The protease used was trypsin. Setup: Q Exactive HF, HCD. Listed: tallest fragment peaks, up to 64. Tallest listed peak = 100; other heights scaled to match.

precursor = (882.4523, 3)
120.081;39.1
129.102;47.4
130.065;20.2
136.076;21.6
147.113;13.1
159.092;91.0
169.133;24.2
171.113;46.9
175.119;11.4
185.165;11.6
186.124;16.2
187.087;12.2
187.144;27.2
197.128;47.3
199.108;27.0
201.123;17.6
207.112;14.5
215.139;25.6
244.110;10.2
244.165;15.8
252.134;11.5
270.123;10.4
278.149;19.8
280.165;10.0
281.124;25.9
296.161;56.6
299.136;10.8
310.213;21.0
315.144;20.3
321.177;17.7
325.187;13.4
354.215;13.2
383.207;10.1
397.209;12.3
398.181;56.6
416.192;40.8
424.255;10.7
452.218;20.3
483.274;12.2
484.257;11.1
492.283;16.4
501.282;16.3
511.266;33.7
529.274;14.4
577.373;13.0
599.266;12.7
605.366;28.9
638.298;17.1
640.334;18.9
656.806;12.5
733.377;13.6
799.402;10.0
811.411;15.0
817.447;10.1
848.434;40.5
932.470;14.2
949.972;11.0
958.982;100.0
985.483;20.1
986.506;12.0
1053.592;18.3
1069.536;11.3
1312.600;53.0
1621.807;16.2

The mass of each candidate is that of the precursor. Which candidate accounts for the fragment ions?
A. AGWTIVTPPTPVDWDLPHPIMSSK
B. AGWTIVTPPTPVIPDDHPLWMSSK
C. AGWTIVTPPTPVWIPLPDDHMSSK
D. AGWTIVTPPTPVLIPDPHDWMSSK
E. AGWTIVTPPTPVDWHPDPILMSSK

B. Compare the matched b and y ions: 10 for A, 14 for B, 9 for C, 12 for D and 9 for E.

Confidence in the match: very high
Fragment annotation: y1-H2O (129.10); y1 (147.11); immonium W (159.09); internal PV-CO (169.13); internal TP-CO (171.11); internal TI-CO (187.14); internal PV (197.13); internal TP (199.11); internal VT (201.12); internal TI (215.14); internal GW (244.11); internal TPP-H2O (278.15); internal TPP (296.16); internal PVI (310.21); b3 (315.14); y3 (321.18); internal TPPT (397.21); b4-H2O (398.18); b4 (416.19); y4 (452.22); internal PPTPV (492.28); a5 (501.28); b5-H2O (511.27); b5 (529.27); y10-H2O^2 (599.27); internal PPTPVI (605.37); y5 (638.30); y11^2 (656.81); y6-H2O (733.38); y14^2 (811.41); y7 (848.43); y17-H2O^2 (949.97); y17^2 (958.98); y8 (985.48); y11 (1312.60); y14 (1621.81)